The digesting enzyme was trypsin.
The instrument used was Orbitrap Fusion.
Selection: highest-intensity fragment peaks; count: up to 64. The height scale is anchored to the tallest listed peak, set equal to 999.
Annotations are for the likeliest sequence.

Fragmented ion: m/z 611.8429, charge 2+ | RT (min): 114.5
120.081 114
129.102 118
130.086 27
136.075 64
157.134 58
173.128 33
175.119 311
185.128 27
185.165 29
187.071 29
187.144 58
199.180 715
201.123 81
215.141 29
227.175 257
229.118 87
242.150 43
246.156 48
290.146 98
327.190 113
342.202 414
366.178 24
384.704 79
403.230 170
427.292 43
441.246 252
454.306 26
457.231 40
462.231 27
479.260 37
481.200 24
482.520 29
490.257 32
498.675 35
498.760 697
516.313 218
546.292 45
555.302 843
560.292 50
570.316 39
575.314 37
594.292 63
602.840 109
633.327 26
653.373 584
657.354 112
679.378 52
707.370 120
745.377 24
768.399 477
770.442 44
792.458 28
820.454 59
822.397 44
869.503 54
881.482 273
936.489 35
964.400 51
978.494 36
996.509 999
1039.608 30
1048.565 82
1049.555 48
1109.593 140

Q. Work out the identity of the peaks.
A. y1 at 175.119; y2 at 290.146; y3 at 403.230; y4 at 516.313; y5 at 653.373; y5²⁺ at 327.190; y6 at 768.399; y6²⁺ at 384.704; y7 at 881.482; y7²⁺ at 441.246; y8 at 996.509; y8²⁺ at 498.760; y9 at 1109.593; y9²⁺ at 555.302; b2 at 227.175; b3 at 342.202; b5 at 570.316; b6 at 707.370; b7 at 820.454; b9 at 1048.565; y8-H2O at 978.494; y9-H2O²⁺ at 546.292; a2 at 199.180; a6 at 679.378; a7 at 792.458; precursor-H2O²⁺ at 602.840; int. LD-CO at 201.123; int. LD at 229.118; int. LDH at 366.178; int. LDLD at 457.231; int. LDHL at 479.260; int. DLDH at 481.200

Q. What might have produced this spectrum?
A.
  ILDLDHLLDR (99%)

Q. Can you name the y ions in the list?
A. y1, y2, y3, y4, y5, y6, y7, y8 and y9.

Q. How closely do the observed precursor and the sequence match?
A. Computed m/z 611.8431, giving -0.4 ppm error.

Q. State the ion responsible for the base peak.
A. m/z 996.509 represents y8, namely the last 8 residues (DLDHLLDR), charge 1+.